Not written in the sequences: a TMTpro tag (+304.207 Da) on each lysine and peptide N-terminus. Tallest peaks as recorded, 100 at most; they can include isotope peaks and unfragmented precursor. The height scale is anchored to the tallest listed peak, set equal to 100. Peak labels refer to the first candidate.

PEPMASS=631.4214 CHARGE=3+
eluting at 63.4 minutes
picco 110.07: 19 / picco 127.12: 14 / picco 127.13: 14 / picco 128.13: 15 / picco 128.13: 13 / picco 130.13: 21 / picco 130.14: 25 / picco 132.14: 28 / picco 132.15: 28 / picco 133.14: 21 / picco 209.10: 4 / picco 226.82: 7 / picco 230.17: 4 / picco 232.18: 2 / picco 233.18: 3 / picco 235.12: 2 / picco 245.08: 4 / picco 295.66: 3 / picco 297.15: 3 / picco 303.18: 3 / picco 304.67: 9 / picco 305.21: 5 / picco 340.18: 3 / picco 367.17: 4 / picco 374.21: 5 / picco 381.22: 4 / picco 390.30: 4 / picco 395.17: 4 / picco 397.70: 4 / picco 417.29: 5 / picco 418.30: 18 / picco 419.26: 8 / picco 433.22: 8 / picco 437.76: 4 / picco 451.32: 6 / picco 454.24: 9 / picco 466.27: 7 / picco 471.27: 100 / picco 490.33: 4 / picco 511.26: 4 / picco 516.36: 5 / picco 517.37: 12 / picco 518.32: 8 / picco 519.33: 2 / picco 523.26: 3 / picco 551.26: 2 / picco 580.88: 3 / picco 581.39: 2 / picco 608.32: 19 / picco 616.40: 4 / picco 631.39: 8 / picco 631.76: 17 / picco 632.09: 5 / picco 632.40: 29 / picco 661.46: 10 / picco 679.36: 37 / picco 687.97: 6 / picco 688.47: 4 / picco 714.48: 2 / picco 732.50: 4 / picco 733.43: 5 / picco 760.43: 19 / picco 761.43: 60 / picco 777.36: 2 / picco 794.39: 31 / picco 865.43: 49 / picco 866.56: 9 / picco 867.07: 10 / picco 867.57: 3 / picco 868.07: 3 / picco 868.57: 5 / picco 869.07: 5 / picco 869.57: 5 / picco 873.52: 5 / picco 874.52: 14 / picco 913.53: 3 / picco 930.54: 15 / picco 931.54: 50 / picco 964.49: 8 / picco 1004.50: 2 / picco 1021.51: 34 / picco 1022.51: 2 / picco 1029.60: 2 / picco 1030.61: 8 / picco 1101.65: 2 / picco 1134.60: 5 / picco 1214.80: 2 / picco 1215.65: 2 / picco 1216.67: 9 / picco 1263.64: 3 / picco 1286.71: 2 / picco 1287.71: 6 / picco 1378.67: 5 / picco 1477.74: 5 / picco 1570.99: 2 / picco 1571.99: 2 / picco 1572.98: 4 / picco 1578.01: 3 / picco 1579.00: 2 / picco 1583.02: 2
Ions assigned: 127.12 tag reporter, 127.13 tag reporter, 128.13 tag reporter, 128.13 tag reporter, 130.13 tag reporter, 130.14 tag reporter, 132.14 tag reporter, 132.15 tag reporter, 133.14 tag reporter, 305.21 cleaved tag, 419.26 b1, 451.32 y1, 490.33 a2, 518.32 b2, 519.33 b2 M+1, 580.88 b5++, 581.39 b5++ M+1, 616.40 b6++, 661.46 y3, 687.97 y7++, 688.47 y7++ M+1, 714.48 y4-H2O
Shortlist:
1) NVPLKAPLK [90%]
Modifications: only the fixed ones
Mass error: -0.9 ppm
Backbone bonds with an ion: 5 of 8
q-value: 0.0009
Protein match: Penicillin G acylase (Bd2313, Q6MKS0)
Residues: 186-194
Species: Bdellovibrio bacteriovorus
Measured neutral mass: 1891.242 Da

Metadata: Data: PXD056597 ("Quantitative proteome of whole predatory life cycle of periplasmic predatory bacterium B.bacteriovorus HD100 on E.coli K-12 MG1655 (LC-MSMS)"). The sample was sourced from Bdellovibrio bacteriovorus HD100. The sample: strain: HD100 and K-12 MG1655; material: cell pellet; genotype: wild type; medium: Ca/HEPES buffer. Enzymatic digestion was performed using trypsin. Measurements were performed with Orbitrap Fusion Lumos as the instrument.